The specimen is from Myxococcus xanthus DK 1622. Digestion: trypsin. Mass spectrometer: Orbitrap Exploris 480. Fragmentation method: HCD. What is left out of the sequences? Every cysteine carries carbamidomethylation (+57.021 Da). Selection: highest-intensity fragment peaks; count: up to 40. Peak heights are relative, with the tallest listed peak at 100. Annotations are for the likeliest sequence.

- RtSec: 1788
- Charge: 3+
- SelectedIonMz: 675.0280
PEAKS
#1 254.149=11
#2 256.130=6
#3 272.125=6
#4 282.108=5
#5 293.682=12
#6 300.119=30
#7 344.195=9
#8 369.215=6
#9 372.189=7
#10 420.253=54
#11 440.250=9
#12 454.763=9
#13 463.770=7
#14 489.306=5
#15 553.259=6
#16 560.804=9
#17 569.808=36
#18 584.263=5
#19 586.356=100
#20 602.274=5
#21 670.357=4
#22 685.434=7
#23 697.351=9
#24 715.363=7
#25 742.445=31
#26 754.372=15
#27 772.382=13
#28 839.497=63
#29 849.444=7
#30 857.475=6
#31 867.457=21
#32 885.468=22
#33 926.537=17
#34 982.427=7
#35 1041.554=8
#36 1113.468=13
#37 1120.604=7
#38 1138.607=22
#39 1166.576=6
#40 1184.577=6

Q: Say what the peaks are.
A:
  586.356 y6
  839.497 y9
  420.253 y9++
  569.808 y12++
  742.445 y8
  300.119 PDS internal
  885.468 b10
  1138.607 y12
  867.457 b10-H2O
  926.537 y10
  754.372 b9-H2O
  772.382 b9
  293.682 y6++
  254.149 PGV internal
  560.804 y12-H2O++
  440.250 PSALA internal
  697.351 b8-H2O
  344.195 a5
  454.763 y10-H2O++
  1041.554 y11
  463.770 y10++
  1120.604 y12-H2O
  715.363 b8
  372.189 b5
  1184.577 b13
  256.130 PSA internal
  1166.576 b13-H2O
  553.259 PDSPGV internal
  369.215 PSAL internal
  857.475 a10
  584.263 b7-H2O
  489.306 y5
  282.108 PDS-H2O internal
  602.274 b7

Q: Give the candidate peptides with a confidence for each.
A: AGSGVETLGLPDSPGVPSALAK
Est. probability: 0.99

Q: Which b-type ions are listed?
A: b5, b7, b8, b9, b10 and b13.

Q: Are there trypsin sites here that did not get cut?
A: No.

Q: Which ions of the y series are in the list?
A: y5, y6, y8, y9, y10, y11 and y12.

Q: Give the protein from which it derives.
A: Glutamate-1-semialdehyde 2,1-aminomutase (hemL, Q1DFA7), residues 155 to 176.